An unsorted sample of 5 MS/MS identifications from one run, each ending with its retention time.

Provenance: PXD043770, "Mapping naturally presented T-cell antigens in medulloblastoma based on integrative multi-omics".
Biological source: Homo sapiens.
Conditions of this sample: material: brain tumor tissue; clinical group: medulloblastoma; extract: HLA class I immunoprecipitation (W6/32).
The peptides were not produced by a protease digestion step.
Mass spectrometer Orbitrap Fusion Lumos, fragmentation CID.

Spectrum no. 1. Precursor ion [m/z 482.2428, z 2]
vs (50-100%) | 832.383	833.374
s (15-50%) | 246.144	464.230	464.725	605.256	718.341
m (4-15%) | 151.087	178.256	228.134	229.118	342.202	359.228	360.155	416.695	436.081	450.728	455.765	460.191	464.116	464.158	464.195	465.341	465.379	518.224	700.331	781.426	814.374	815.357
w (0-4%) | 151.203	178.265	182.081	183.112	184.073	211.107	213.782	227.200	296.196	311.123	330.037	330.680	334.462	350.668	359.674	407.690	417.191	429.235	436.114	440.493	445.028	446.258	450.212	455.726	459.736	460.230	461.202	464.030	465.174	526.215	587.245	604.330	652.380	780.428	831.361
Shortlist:
1. FPDTGSLNL - 90%
2. PFDTGSLNL - 5%
Two adjacent residues could be the other way round.
Fragment matches, assuming the first: {"y2": 246.144, "y3": 359.228, "y4": 446.258, "y6": 604.330, "b3": 360.155, "b4": 461.202, "b5": 518.224, "b6": 605.256, "b7": 718.341, "b8": 832.383, "y2-H2O": 228.134, "y2-NH3": 229.118, "y3-NH3": 342.202, "y4-NH3": 429.235, "b6-H2O": 587.245, "b7-H2O": 700.331, "b8-H2O": 814.374, "b8-NH3": 815.357}
Retention time: 71.5 min

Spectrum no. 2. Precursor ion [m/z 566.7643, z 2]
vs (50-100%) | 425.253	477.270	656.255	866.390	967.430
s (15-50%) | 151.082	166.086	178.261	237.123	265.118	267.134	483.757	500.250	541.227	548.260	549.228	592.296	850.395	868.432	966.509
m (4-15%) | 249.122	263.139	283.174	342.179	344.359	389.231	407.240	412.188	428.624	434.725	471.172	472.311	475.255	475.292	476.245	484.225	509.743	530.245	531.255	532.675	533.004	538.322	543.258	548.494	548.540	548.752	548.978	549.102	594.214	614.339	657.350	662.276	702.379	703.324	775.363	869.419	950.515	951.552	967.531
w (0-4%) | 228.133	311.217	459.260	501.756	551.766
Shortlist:
1. TYFEDPLTF - 99%
Fragment matches: {"y1": 166.086, "y2": 267.134, "y4": 477.270, "y5": 592.296, "b2": 265.118, "b3": 412.188, "b4": 541.227, "b5": 656.255, "b7": 866.390, "b8": 967.430, "y2-H2O": 249.122, "y4-H2O": 459.260, "y6-H2O": 703.324, "y7-H2O": 850.395, "a2": 237.123}
Retention time: 87.7 min

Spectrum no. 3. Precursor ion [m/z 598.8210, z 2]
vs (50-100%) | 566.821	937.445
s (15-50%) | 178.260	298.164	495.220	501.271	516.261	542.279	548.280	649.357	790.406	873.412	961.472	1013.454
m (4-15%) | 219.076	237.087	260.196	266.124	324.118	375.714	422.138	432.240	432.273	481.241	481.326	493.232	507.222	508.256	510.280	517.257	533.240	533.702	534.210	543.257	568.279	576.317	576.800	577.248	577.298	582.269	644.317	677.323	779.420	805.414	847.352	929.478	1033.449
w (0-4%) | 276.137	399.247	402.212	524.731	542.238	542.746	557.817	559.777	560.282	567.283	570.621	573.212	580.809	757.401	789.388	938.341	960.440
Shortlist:
1. RYLDELM(ox)KL - 99%
Fragment matches: {"y2": 260.196, "y5": 649.357, "b4": 548.280, "b5": 677.323, "b6": 790.406, "b7": 937.445, "p-CH4SO(2+)": 566.821}
Retention time: 56.9 min

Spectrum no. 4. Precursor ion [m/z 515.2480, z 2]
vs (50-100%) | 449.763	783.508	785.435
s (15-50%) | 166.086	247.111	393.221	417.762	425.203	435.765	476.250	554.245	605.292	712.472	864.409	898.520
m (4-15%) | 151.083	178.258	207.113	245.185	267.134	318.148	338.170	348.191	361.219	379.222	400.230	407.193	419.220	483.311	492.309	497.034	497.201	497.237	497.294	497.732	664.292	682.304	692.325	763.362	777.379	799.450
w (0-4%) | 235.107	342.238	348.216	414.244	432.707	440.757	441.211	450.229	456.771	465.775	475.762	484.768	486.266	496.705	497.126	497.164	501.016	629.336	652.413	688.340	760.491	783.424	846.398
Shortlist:
1. AYIQESATF - 99%
Fragment matches: {"y1": 166.086, "y2": 267.134, "y3": 338.170, "y4": 425.203, "y5": 554.245, "y6": 682.304, "b2": 235.107, "b3": 348.191, "b4": 476.250, "b5": 605.292, "b6": 692.325, "b7": 763.362, "b8": 864.409, "y4-H2O": 407.193, "y6-H2O": 664.292, "y7-H2O": 777.379, "b8-H2O": 846.398, "a2": 207.113}
Probably mixed in: VM(ox)APRTLLL (2+), giving y2 245.185, b2 247.111, b3 318.148, y6 712.472, y7 783.508, b7 785.435, b8 898.520
Retention time: 59.0 min

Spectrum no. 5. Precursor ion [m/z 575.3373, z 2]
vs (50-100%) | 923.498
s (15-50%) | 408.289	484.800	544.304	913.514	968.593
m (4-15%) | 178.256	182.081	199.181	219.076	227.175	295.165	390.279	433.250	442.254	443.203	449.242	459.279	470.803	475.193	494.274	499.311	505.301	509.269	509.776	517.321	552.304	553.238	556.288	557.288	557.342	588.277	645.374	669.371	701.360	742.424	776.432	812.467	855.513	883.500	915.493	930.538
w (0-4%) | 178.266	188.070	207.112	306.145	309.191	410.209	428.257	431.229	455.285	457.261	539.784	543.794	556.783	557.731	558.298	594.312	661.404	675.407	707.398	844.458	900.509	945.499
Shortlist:
1. IIFDRPLLY - 99%
Fragment matches: {"y1": 182.081, "y2": 295.165, "y4": 505.301, "y5": 661.404, "y6": 776.432, "y7": 923.498, "b2": 227.175, "b5": 645.374, "b6": 742.424, "b7": 855.513, "b7(2+)": 428.257, "b8": 968.593, "b8(2+)": 484.800, "a2": 199.181}
Retention time: 75.5 min